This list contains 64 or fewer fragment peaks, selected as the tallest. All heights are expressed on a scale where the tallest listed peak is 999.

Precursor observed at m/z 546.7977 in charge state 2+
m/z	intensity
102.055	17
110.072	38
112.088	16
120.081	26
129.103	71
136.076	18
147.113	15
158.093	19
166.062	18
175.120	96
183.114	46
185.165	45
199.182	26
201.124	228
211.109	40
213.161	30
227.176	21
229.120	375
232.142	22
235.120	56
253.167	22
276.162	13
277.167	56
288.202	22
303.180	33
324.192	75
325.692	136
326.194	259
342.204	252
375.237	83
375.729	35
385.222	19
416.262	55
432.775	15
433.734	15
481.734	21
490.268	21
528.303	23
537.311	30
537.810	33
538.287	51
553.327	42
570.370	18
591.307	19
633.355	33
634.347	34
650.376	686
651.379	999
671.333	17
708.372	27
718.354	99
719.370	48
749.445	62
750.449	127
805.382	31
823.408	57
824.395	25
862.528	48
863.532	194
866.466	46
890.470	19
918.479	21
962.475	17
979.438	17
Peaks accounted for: 175.120 (y1 +R) | 288.202 (y2 +L) | 375.237 (y3 +S) | 490.268 (y4 +D) | 708.372 (y6 +FA) | 823.408 (y7 +D) | 385.222 (b3 +IRD) | 718.354 (b6 +FAD) | 805.382 (b7 +S) | 918.479 (b8 +L) | 158.093 (y1-NH3) | 962.475 (y8-NH3) | 481.734 (y8-NH3++) | 253.167 (b2-NH3) | 538.287 (parent-NH3++) | 112.088 (imm(R-NH3)) | 120.081 (imm(F))
Interpretation: IRDFADSLR
Estimated probability: 0.90
Lower-ranked matches: none found
Elemental formula: C47H77N15O15 | Calculated monoisotopic mass: 1091.5724 Da | Precursor error: +7.8 ppm | Share of listed intensity explained: 13% | Source protein: Glucose-6-phosphate isomerase (pgi, A0A8S0XBH7) | Position in protein: 69-77 | Taxon: Acididesulfobacillus acetoxydans
Further peaks fit a co-eluting peptide: EVLVPHLAGR, 2+, precursor 545.83. Ions: 229.120 (b2) | 232.142 (y2) | 303.180 (y3) | 342.204 (b3) | 416.262 (y4) | 553.327 (y5) | 650.376 (y6) | 749.445 (y7) | 862.528 (y8)

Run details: The analysed material came from Acididesulfobacillus acetoxydans. Acididesulfobacillus acetoxydans, an acidophilic sulfate reducer, was grown with nitrate or sulfate as electron acceptor to find enzymes of dissimilatory nitrate reduction to ammonium. Comparative proteomics of four biological replicates per condition was performed. Experimental condition: strain: DSM 29876; material: cells; medium: anoxic basal medium with glycerol and yeast extract; time: mid-exponential phase; treatment: nitrate as electron acceptor (20 mM nitrate). Digestion protease: trypsin. Instrument: Orbitrap Exploris 480, HCD.